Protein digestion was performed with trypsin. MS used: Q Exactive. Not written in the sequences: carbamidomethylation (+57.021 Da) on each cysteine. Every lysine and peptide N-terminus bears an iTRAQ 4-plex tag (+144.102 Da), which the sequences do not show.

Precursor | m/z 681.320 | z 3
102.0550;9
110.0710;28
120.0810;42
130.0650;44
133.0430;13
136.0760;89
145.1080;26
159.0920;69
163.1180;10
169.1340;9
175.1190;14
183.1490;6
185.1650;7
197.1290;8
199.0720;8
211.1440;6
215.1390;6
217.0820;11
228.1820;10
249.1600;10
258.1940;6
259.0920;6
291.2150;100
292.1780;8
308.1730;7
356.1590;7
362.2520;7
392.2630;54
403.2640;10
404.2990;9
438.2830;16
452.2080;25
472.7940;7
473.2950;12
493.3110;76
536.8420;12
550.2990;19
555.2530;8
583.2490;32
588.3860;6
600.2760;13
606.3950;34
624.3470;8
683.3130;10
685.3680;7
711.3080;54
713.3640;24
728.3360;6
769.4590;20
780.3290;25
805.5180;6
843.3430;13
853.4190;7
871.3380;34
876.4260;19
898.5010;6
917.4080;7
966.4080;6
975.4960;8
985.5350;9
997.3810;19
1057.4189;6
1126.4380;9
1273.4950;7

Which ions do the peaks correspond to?
y1 (291.2150); imm. Y (136.0760); y3 (493.3110); imm. W (159.0920); b4 (711.3080); y2 (392.2630); imm. F (120.0810); b5 (871.3380); y4 (606.3950); b3 (583.2490); intact tag (145.1080); b2 (452.2080); y5 (769.4590); imm. C(cam) (133.0430); a5 (843.3430); internal-SE (217.0820); a4 (683.3130); y7 (985.5350); b7-H2O (1126.4380); imm. E (102.0550); b1 (292.1780); internal-LT-H2O (197.1290); internal-SE-H2O (199.0720); a3 (555.2530); b8 (1273.4950); y4-H2O (588.3860); y6 (898.5010); internal-LT (215.1390); b6 (1057.4189)

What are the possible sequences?
FCMQCWSEYLTTK (prob. 99%)

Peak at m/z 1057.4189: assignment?
At m/z 1057.4189: b6, corresponding to the first 6 residues (FCMQCW), charge 1+.

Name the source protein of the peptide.
E3 ubiquitin-protein ligase ARIH1 (Arih1, Q9Z1K5), residues 205 to 217.

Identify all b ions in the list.
b1, b2, b3, b4, b5, b6 and b8.

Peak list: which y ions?
y1, y2, y3, y4, y5, y6 and y7.